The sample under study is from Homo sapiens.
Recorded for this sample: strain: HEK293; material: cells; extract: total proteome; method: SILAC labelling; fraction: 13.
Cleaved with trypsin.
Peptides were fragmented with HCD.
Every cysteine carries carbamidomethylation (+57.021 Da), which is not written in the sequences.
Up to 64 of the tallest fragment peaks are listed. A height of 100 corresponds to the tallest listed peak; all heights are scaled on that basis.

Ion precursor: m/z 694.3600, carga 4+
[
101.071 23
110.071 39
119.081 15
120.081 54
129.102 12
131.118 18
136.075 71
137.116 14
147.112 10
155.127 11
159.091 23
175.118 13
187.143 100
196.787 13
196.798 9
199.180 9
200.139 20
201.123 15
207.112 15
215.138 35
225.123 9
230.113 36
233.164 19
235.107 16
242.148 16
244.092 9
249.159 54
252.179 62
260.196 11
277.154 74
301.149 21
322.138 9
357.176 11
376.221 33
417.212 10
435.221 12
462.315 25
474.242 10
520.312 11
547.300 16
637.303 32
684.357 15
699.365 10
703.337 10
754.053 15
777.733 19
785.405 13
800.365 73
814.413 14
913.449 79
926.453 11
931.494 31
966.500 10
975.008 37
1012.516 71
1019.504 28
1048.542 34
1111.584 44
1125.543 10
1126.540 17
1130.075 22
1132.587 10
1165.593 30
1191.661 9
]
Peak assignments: 187.14 = a2; 136.08 = Imm-Y; 120.08 = Imm-F; 110.07 = Imm-H; 975.01 = y16 2+; 215.14 = b2; 1048.54 = y17 2+; 931.49 = y15 2+; 1165.59 = y19 2+; 1019.50 = y8; 101.07 = Imm-Q; 1130.08 = y18 2+; 301.15 = int. TQA; 547.30 = y4; 684.36 = y5; 785.41 = y6; 175.12 = y1; 699.37 = y17 3+; 1132.59 = y9; 966.50 = y16-NH3 2+
Hits: {"TLTQAYFSPERPLHLSFTHLVCR as its M+1 isotope": "good"}
Modifications: only the fixed ones
Chemical formula: C126H193N35O34S
Calculated monoisotopic mass: 2772.4170 Da
Share of listed intensity explained: 37%
Bonds covered: 12 of 22
Species: Homo sapiens
Residues the ladder does not order: T1-L2, T3-Q4, P9-H14, S16-F17, L20-C22